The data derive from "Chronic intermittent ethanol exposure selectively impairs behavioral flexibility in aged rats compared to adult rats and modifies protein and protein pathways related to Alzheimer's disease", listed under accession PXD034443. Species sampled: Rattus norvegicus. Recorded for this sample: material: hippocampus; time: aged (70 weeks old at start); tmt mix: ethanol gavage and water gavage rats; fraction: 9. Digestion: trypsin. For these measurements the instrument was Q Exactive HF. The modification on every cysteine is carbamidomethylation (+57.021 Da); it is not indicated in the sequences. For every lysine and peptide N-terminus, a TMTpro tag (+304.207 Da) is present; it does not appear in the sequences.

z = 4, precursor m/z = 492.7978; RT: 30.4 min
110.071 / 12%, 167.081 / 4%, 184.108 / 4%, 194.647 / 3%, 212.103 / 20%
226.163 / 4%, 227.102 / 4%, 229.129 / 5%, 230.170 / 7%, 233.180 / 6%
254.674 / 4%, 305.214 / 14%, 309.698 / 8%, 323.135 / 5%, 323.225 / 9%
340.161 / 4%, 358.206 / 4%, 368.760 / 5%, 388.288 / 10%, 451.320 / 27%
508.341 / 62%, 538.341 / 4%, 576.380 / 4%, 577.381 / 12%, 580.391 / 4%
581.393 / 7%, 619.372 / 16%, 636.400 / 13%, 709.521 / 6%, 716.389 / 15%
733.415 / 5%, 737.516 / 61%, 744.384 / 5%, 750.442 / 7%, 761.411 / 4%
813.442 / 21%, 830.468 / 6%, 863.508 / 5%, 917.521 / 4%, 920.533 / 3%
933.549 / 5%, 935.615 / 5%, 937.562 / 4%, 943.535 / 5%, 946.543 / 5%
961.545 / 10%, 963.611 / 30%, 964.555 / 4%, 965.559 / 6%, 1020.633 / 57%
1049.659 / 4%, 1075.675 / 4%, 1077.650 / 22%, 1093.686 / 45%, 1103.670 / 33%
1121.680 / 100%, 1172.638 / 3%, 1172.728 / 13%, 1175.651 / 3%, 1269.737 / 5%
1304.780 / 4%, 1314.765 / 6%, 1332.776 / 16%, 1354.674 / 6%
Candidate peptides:
#1 KPEGTPNQGK (0.99)
Chemical formula: C68[13C]21H149N17[15N]6O25 | Calculated mass: 1967.1622 Da | Precursor error: -0.0 ppm | Intensity explained: 67% | Bond coverage: 8 of 9 | Protein match: Ribosome-binding protein 1 (Rrbp1, F1M853) | Position in protein: 421-430 | Observed mass: 1967.162 Da | Residues whose order the peaks leave open: P2-E3
Fragment ions:
451.320 y1
226.163 y1++
508.341 y2
254.674 y2++
636.400 y3
750.442 y4
737.516 b1
963.611 b3
1020.633 b4
1121.680 b5
1332.776 b7
619.372 y3-NH3
733.415 y4-NH3
830.468 y5-NH3
1103.670 b5-H2O
1314.765 b7-H2O
709.521 a1
935.615 a3
1093.686 a5
1304.780 a7
184.108 PN-CO internal
212.103 PN internal
227.102 PE internal
340.161 PNQ internal
305.214 tag ion